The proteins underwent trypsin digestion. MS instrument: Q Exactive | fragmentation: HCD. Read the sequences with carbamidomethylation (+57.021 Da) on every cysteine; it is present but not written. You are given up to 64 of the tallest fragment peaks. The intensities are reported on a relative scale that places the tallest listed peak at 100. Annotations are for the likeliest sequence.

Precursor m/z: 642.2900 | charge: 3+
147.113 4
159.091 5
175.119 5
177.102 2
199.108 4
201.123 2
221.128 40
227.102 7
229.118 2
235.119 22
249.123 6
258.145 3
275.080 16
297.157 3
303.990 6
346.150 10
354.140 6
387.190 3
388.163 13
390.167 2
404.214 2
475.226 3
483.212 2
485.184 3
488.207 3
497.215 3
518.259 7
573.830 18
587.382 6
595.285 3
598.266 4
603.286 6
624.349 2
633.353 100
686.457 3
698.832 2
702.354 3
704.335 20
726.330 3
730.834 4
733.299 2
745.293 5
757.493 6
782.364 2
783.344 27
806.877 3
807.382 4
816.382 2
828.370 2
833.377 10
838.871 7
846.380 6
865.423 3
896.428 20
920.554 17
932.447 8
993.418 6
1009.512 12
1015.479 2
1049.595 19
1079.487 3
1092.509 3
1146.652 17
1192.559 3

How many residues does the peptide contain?
Peptide length = 15 residues.

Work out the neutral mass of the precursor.
The m/z less the proton mass (1.00728), all multiplied by 3, is 1923.848 Da.

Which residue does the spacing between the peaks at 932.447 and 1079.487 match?
A residue mass of 147.035, that of methionine (M) with oxidation, matches the observed gap of 147.040.

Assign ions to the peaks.
147.11 y1 | 404.21 y3 | 518.26 y4 | 704.34 y5 | 833.38 y6 | 932.45 y7 | 1079.49 y8 | 1192.56 y9 | 730.83 y11(2+) | 838.87 y13(2+) | 249.12 b2 | 733.30 b6 | 846.38 b7 | 993.42 b8 | 497.22 b8(2+) | 258.15 y2-18 | 387.19 y3-17 | 1015.48 y8-64 | 698.83 y11-64(2+) | 806.88 y13-64(2+) | 828.37 b7-18 | 488.21 b8-18(2+) | 221.13 a2 | 354.14 internal-TDH | 485.18 internal-TDHM | 159.09 imm(W) | 807.38 y13-64(2+) iso1

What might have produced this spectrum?
#1 TFTDHMLM[Oxidation]VEWNQEK, probability 99%
Likely interfering peptide: HPEYAVSVLLR, 2+, precursor 642.36. Ions: 175.12 y1 | 235.12 b2 | 686.46 y6 | 757.49 y7 | 920.55 y8 | 1049.60 y9 | 1146.65 y10